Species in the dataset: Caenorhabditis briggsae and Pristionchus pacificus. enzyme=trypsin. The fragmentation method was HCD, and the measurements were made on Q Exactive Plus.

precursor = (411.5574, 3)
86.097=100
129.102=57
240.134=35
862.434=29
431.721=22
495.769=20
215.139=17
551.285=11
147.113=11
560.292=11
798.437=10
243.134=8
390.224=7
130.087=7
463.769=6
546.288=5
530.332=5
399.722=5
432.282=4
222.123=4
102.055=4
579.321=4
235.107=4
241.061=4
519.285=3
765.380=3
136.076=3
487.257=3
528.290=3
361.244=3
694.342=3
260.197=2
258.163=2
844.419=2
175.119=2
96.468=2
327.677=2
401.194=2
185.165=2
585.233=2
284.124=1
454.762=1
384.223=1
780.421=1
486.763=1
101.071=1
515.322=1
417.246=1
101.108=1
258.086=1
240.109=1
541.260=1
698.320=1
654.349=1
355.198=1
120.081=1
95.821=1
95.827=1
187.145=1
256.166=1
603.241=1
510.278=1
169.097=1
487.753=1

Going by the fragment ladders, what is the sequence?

The precursor appears at m/z 411.5574 with charge 3+; its neutral mass is 1231.650 Da.

Reading the y ions from the C-terminus, with water plus a proton (19.018) as the start:
y1 147.113: +128.095 = K
y2 260.197: +113.084 = L/I
y3 361.244: +101.047 = T
y4 432.282: +71.038 = A
y5 579.321: +147.039 = M(+15.99)
y6 694.342: +115.021 = D
y7 765.380: +71.038 = A
y8 862.434: +97.054 = P
MH+ exceeds the last y ion by 370.22, corresponding to an unassigned stretch

Reading from the N-terminal end, the b series starts at a proton (1.007):
b2 243.134: +242.127 = a gap that could be E + L/I, or K + N
b? 654.349: +411.215 = an unassigned stretch

Between the cleavages of b 243.134 and y 862.434, by the precursor mass: 128.10 = K

Together the steps give [242.127]KPADM(ox)ATLK, with each open stretch written as its mass. Read L as L or I.

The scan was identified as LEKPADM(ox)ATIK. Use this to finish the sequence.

242.127: LE, 242.127 by calculation
The peptide's calculated mass is 1231.648 Da.

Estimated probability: 0.99
Fragment annotation: 147.113 (y1 +K), 260.197 (y2 +I), 361.244 (y3 +T), 432.282 (y4 +A), 579.321 (y5 +M(ox)), 694.342 (y6 +D), 765.380 (y7 +A), 862.434 (y8 +P), 431.721 (y8²⁺), 495.769 (y9²⁺ +K), 560.292 (y10²⁺ +E), 243.134 (b2 +LE), 654.349 (b6), 327.677 (b6²⁺), 401.194 (b7²⁺ +M(ox)), 129.102 (y1-H2O), 130.087 (y1-NH3), 515.322 (y5-CH4SO), 798.437 (y8-CH4SO), 844.419 (y8-H2O), 399.722 (y8-CH4SO²⁺), 463.769 (y9-CH4SO²⁺), 486.763 (y9-H2O²⁺), 487.257 (y9-NH3²⁺), 528.290 (y10-CH4SO²⁺), 551.285 (y10-H2O²⁺), 215.139 (a2), 390.224 (precursor-CH4SO³⁺), 169.097 (internal PA), 284.124 (internal PAD), 355.198 (internal EKP), 603.241 (internal PADM(ox)AT), 86.097 (imm(L/I)), 101.108 (imm(K)), 102.055 (imm(E))